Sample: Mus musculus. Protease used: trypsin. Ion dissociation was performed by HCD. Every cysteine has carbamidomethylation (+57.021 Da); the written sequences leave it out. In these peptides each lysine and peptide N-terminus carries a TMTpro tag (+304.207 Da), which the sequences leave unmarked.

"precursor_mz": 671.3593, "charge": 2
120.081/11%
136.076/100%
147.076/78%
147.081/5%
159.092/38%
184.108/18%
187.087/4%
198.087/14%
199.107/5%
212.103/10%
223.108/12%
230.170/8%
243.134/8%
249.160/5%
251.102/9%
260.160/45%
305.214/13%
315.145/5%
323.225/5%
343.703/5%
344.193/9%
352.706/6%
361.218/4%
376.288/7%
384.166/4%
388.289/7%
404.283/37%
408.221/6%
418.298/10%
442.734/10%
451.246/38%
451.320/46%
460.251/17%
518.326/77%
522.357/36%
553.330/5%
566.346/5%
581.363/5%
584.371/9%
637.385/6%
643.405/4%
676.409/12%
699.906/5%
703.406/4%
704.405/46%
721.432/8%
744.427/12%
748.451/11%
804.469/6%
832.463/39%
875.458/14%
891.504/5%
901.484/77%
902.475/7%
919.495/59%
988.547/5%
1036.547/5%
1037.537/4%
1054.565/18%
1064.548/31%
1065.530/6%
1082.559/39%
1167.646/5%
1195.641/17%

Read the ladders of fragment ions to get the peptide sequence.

In neutral form, the 2+ precursor at m/z 671.3593 has a mass of 1340.704 Da.

b ladder from the N-terminus, baseline proton = 1.007:
b1 404.283: +403.276 = V with the terminal +304.21
b2 518.326: +114.043 = N
b3 704.405: +186.079 = W
b4 832.463: +128.058 = Q
b5 919.495: +87.032 = S
b6 1082.559: +163.064 = Y
b7 1195.641: +113.082 = L/I
Delta mass, final b ion to full peptide (MH+ minus water): 128.06 = Q

It matches VNWQSYLQ, which is 1340.705 Da by calculation. The steps do not tell L from I, so the letters chosen there are not shown by the ladders.

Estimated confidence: secure
Peak assignments: 136.076 [imm(Y)]; 147.076 [y1]; 901.484 [b5-18]; 518.326 [b2]; 919.495 [b5]; 704.405 [b3]; 260.160 [y2]; 832.463 [b4]; 1082.559 [b6]; 159.092 [imm(W)]; 404.283 [b1]; 1064.548 [b6-18]; 1054.565 [a6]; 1195.641 [b7]; 305.214 [intact tag]; 223.108 [internal-SY-28]; 676.409 [a3]; 251.102 [internal-SY]; 243.134 [y2-17]; 376.288 [a1]; 902.475 [b5-17]; 1065.530 [b6-17]; 804.469 [a4]; 1167.646 [a7]; 315.145 [internal-WQ]; 891.504 [a5]